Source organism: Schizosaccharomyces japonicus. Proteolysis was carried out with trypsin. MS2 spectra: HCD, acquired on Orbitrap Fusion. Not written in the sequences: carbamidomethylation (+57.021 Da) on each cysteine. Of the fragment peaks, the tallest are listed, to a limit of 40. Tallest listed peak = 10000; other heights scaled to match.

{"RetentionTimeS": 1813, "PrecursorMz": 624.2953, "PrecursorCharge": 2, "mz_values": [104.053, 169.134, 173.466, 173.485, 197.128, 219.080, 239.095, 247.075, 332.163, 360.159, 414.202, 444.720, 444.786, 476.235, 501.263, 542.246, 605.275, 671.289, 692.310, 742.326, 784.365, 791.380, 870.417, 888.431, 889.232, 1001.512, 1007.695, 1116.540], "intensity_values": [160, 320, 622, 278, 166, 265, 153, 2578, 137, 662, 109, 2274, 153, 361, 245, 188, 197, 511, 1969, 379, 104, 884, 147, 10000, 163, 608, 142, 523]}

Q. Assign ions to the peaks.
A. 476.24: y4, 605.28: y5, 692.31: y6, 791.38: y7, 888.43: y8, 444.72: y8²⁺, 1001.51: y9, 501.26: y9²⁺, 1116.54: y10, 247.08: b2, 360.16: b3, 870.42: y8-H2O, 219.08: a2, 332.16: a3, 169.13: int PV-CO, 197.13: int PV, 542.25: int PVSEE, 671.29: int PVSEEE, 104.05: imm M

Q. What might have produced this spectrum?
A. MDIPVSEEEAK
Probability correct: 0.99